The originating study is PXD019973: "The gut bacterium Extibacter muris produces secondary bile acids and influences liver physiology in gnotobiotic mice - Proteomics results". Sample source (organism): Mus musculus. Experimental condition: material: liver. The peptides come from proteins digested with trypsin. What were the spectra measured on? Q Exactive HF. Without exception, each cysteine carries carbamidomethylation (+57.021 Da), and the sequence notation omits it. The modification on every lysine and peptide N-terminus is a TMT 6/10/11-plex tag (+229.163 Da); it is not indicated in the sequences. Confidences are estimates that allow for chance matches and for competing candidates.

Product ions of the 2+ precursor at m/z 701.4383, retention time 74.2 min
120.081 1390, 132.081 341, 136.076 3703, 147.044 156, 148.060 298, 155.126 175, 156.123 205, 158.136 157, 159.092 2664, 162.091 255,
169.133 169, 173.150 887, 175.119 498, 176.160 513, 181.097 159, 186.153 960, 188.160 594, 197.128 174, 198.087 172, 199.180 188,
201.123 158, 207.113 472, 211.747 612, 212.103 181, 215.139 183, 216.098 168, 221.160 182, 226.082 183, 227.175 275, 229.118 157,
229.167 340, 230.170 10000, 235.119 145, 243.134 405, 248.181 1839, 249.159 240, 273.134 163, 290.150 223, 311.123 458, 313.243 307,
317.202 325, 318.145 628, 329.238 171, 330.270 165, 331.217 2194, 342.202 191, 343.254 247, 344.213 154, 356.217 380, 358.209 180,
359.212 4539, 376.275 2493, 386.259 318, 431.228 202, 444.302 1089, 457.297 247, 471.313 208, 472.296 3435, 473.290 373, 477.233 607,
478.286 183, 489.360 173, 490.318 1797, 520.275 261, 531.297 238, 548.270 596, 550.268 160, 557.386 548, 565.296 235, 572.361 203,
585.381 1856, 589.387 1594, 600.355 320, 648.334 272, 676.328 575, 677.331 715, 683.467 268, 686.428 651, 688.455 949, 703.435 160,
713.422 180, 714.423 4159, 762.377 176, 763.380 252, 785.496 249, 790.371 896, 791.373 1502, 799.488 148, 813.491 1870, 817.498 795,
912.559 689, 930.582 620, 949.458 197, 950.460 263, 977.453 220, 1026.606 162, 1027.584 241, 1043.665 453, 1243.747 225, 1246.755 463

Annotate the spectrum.
376.275,y1+ +K
490.318,y2+ +N
589.387,y3+ +V
688.455,y4+ +V
817.498,y5+ +E
930.582,y6+ +L
1043.665,y7+ +L
359.212,b1+ +E
472.296,b2+ +L
585.381,b3+ +L
714.423,b4+ +E
813.491,b5+ +V
912.559,b6+ +V
1026.606,b7+ +N
473.290,y2-NH3+
572.361,y3-NH3+
799.488,y5-H2O+
331.217,a1+
444.302,a2+
557.386,a3+
686.428,a4+
785.496,a5+
199.180,int. LL-CO
201.123,int. EV-CO
215.139,int. LE-CO
227.175,int. LL
229.118,int. EV
243.134,int. LE
342.202,int. LEV
356.217,int. LLE
230.170,intact tag

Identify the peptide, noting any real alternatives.
ELLEVVNK - 99%

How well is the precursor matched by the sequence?
The deviation from the calculated m/z of 701.4395 is -1.7 ppm.